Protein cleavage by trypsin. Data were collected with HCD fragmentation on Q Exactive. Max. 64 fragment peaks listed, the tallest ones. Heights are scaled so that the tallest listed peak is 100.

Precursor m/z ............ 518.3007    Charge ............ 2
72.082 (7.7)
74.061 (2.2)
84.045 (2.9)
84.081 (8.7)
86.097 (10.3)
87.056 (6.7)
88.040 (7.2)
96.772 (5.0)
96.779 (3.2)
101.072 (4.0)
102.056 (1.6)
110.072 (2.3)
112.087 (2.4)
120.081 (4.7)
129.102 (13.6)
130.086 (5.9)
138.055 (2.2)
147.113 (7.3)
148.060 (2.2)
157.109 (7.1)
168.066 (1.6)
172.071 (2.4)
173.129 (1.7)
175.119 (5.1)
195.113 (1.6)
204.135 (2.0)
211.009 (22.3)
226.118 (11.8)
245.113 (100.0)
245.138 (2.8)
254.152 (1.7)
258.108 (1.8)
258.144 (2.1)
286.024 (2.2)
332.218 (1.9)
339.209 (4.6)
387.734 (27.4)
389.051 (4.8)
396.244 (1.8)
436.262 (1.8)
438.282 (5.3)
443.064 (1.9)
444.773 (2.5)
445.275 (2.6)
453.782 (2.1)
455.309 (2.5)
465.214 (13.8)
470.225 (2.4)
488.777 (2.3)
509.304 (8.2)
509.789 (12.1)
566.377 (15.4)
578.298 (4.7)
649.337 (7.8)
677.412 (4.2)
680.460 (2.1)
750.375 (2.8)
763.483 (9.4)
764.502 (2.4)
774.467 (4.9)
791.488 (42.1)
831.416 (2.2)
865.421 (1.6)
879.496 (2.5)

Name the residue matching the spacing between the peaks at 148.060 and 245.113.
The residue mass of proline (P) is 97.053, which matches the gap of 97.053.

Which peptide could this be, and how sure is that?
- RPALKPQPE	0.98

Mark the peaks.
y1: 148.060
y2: 245.113
y4: 470.225
y8: 879.496
b4: 438.282
b5: 566.377
b6²⁺: 332.218
b7: 791.488
b7²⁺: 396.244
b8²⁺: 444.773
b7-NH3: 774.467
b7-NH3²⁺: 387.734
b8-NH3²⁺: 436.262
prec-NH3²⁺: 509.789
internal PQ: 226.118
imm E-H2O: 84.045
imm K-NH3: 84.081
imm L/I: 86.097
imm Q: 101.072
imm E: 102.056
imm R-NH3: 112.087
b8²⁺ M+1: 445.275

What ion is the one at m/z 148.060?
The peak at m/z 148.060 is assigned to y1, which represents the last residue (E), charge 1+.

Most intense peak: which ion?
The ion y2 gives the peak at m/z 245.113; it corresponds to the last 2 residues (PE), charge 1+.

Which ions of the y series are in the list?
y1, y2, y4 and y8.

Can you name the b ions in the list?
b4, b5, b6, b7 and b8.